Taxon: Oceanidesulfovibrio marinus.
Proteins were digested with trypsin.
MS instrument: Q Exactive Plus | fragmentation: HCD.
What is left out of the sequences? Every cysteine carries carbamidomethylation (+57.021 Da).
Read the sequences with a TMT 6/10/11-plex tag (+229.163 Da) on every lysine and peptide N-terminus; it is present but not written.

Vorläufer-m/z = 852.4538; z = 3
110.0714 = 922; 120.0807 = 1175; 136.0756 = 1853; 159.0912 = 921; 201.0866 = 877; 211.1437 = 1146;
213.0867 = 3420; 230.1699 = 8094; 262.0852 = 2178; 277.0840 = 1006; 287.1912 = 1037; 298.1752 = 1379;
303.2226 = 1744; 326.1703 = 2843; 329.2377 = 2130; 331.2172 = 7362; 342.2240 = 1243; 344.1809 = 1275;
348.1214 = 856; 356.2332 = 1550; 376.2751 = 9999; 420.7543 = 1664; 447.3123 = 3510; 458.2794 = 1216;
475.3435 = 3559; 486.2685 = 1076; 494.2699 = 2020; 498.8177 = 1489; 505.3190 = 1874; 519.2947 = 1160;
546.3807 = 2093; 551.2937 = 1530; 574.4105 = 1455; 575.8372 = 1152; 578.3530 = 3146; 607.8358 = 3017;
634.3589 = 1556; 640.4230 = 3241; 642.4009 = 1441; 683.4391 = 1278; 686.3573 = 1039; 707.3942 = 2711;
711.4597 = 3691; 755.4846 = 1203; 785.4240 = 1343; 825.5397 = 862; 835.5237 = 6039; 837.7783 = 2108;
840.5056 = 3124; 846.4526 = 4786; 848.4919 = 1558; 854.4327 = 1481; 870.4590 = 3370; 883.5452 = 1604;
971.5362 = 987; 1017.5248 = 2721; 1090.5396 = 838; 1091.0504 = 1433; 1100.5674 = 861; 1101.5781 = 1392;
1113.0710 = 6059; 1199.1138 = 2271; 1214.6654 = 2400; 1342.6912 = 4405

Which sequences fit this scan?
{"LDIALQLMDAAAECGAHAVK": "90%"}

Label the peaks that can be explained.
110.0714 Imm-H, 230.1699 tag ion, 342.2240 y4++, 376.2751 y1, 458.2794 b2, 475.3435 y2, 486.2685 y7++, 546.3807 y3, 642.4009 b4, 683.4391 y4, 755.4846 b5, 846.4526 p-H2O+++, 883.5452 b6, 971.5362 y7, 1100.5674 y8

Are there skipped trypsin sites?
Missed cleavages: none.

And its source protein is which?
N-acetylneuraminate synthase (DQK91_17495, A0A6P1ZDG4), residues 32 to 51; the same sequence is also encoded elsewhere (other genes: 1).

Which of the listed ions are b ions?
b2, b4, b5 and b6.